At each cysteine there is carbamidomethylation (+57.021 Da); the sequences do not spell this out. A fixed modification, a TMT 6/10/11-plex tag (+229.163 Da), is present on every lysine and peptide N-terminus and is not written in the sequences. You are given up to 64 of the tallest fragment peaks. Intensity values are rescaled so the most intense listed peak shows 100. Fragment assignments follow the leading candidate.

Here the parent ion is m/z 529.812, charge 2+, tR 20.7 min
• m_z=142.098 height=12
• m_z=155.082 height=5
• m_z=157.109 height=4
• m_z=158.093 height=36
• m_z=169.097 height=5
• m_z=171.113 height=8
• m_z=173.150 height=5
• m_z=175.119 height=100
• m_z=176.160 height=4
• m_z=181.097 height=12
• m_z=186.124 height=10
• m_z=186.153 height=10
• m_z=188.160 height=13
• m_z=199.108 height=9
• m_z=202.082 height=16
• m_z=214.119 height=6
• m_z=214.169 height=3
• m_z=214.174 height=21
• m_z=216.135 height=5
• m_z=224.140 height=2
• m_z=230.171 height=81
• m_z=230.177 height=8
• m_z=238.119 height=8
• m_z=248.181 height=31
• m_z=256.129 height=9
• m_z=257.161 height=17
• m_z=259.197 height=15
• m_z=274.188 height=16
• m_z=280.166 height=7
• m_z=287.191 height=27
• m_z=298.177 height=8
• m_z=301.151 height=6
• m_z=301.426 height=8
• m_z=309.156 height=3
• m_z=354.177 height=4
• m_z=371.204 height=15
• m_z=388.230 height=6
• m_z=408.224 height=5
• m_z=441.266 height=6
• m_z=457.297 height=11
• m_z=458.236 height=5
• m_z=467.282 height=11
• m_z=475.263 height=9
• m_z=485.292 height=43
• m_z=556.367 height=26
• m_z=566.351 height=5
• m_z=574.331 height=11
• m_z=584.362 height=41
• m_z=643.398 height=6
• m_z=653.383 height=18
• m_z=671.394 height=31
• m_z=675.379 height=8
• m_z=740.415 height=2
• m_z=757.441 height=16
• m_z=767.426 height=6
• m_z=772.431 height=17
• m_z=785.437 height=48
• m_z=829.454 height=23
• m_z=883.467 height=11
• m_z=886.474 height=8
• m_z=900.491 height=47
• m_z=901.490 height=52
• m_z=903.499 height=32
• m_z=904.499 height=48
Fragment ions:
- y1-H2O, 157.109
- y1-NH3, 158.093
- internal-PT-CO, 171.113
- y1, 175.119
- internal-PT-H2O, 181.097
- internal-NV-CO, 186.124
- internal-PT, 199.108
- internal-SN, 202.082
- internal-NV, 214.119
- intact tag, 230.171
- y2-NH3, 257.161
- a1, 259.197
- y2, 274.188
- internal-PTV-H2O, 280.166
- b1, 287.191
- internal-PTV, 298.177
- internal-VSN, 301.151
- y3-NH3, 371.204
- y3, 388.230
- a3, 457.297
- y4-NH3, 458.236
- b3-H2O, 467.282
- y4, 475.263
- b3, 485.292
- a4, 556.367
- b4-H2O, 566.351
- y5, 574.331
- b4, 584.362
- a5, 643.398
- b5-H2O, 653.383
- b5, 671.394
- y6, 675.379
- a6, 757.441
- b6-H2O, 767.426
- y7, 772.431
- b6, 785.437
Rank 1: GPTVSNVR
Estimated probability: 0.99
Runners-up: none
Share of listed intensity explained: 65%
Precursor neutral mass: 1057.609 Da

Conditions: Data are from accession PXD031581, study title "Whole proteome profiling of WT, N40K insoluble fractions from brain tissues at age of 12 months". This sample is of Mus musculus origin. Recorded for this sample: run type: fraction series; material: hippocampus; time: 12 months of age; extract: RIPA-insoluble fraction (8 M urea, 2% SDS); tmt mix: wild type and N40K transgenic; fraction: 35. Protein digestion was performed with trypsin. Acquisition: HCD on Q Exactive HF.